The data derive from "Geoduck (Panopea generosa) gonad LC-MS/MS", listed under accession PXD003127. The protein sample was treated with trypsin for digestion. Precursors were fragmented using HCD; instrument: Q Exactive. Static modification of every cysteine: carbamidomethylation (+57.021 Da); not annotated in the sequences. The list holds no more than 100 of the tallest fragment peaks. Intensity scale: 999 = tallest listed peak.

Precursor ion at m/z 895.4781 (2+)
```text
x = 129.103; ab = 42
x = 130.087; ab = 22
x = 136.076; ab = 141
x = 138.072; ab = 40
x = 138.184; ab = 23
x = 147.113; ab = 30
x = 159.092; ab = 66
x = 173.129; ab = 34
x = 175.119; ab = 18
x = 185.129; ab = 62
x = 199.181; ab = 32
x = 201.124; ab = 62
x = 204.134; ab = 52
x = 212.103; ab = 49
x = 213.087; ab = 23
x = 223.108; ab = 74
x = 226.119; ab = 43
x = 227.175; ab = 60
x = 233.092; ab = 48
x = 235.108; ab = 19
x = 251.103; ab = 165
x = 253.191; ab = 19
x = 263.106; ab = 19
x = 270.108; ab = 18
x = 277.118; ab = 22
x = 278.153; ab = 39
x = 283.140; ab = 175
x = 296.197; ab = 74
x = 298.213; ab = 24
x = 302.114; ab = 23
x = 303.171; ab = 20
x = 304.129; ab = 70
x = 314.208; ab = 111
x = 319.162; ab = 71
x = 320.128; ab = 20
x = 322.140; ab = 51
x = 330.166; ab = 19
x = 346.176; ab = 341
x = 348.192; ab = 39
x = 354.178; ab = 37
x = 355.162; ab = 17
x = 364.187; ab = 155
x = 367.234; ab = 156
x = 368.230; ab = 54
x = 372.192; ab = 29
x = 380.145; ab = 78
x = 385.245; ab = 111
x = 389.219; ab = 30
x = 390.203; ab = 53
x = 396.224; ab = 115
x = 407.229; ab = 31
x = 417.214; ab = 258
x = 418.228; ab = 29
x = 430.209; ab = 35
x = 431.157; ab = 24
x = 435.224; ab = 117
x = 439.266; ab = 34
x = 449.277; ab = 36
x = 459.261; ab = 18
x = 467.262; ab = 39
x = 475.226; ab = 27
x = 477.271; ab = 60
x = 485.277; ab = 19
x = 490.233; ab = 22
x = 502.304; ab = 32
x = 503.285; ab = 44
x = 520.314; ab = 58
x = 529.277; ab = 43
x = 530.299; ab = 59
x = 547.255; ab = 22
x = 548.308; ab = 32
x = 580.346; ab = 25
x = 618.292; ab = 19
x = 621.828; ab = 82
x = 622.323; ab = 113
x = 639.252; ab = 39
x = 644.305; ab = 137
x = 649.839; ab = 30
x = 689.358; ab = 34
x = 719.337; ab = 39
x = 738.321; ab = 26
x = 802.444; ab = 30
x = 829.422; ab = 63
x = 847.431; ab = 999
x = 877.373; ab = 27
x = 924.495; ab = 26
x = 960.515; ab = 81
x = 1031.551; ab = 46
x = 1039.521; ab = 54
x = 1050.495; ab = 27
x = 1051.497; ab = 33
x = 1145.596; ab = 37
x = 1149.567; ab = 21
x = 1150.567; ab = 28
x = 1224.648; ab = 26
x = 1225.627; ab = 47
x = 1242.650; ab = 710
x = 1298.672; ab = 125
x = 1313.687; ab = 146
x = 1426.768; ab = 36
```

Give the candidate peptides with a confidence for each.
YSILAPNAIPQGFVDGK, high, 99%

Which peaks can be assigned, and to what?
- 129.103: y1-H2O
- 130.087: y1-NH3
- 136.076: immonium Y
- 147.113: y1
- 173.129: int. SI-CO
- 185.129: int. LA
- 199.181: int. IL-CO
- 201.124: int. SI
- 204.134: y2
- 212.103: int. PN
- 223.108: a2
- 226.119: int. PQ
- 227.175: int. IL
- 233.092: b2-H2O
- 251.103: b2
- 283.140: int. APN
- 296.197: int. SIL-H2O
- 298.213: int. ILA
- 314.208: int. SIL
- 319.162: y3
- 346.176: b3-H2O
- 354.178: int. APNA
- 364.187: b3
- 385.245: int. SILA
- 396.224: int. LAPN
- 418.228: y4
- 430.209: int. PQGF
- 449.277: a4
- 459.261: b4-H2O
- 477.271: b4
- 520.314: a5
- 529.277: int. PQGFV
- 530.299: b5-H2O
- 548.308: b5
- 621.828: y12++
- 622.323: y6
- 644.305: int. PQGFVD
- 829.422: y8-H2O
- 847.431: y8
- 960.515: y9
- 1031.551: y10
- 1145.596: y11
- 1224.648: y12-H2O
- 1225.627: y12-NH3
- 1242.650: y12
- 1313.687: y13
- 1426.768: y14

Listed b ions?
b2, b3, b4 and b5.